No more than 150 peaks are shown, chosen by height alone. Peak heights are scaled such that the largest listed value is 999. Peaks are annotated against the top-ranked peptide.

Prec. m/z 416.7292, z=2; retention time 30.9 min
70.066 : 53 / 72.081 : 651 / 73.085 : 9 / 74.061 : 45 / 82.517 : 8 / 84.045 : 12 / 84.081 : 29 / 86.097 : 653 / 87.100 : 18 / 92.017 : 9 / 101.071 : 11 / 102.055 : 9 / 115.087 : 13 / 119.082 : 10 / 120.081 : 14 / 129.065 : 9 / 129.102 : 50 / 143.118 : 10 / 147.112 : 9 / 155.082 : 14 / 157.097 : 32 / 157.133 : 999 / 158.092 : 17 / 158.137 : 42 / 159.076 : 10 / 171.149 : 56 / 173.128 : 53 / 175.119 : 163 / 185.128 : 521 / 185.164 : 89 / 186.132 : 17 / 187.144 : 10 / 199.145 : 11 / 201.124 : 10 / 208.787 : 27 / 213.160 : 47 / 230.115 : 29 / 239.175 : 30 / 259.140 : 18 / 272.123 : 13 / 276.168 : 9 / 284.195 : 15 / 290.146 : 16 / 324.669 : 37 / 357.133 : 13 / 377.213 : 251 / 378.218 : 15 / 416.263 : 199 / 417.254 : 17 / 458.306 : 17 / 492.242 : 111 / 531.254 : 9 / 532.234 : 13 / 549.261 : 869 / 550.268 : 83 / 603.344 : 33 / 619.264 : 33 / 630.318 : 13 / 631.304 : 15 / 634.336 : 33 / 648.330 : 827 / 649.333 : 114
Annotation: 175.119 is y1 +R, 276.168 is y2 +T, 377.213 is y3 +T, 492.242 is y4 +D, 549.261 is y5 +G, 648.330 is y6 +V, 324.669 is y6++, 185.128 is b2 +AL, 284.195 is b3 +V, 158.092 is y1-NH3, 259.140 is y2-NH3, 531.254 is y5-H2O, 532.234 is y5-NH3, 630.318 is y6-H2O, 631.304 is y6-NH3, 157.133 is a2, 129.102 is int(VG-CO), 157.097 is int(VG), 185.164 is int(LV-CO), 213.160 is int(LV), 272.123 is int(VGD), 72.081 is imm V, 74.061 is imm T, 86.097 is imm L/I, 73.085 is imm V iso1, 87.100 is imm L/I iso1, 158.137 is a2 iso1, 186.132 is b2 iso1, 378.218 is y3 iso1, 550.268 is y5 iso1, 649.333 is y6 iso1
Sequences that fit:
* ALVGDTTR - 0.99
Precursor mass error: -1.4 ppm
Share of listed intensity explained: 88%
Backbone bonds with an ion: 6 of 7
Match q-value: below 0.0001
Organism: Amycolatopsis mediterranei
Observed mass: 831.444 Da

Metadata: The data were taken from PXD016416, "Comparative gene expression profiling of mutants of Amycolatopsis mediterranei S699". In terms of species, the sample is from Amycolatopsis mediterranei S699. Recorded for this sample: material: cells. The proteins had been digested by trypsin. The measurements were made on Q Exactive.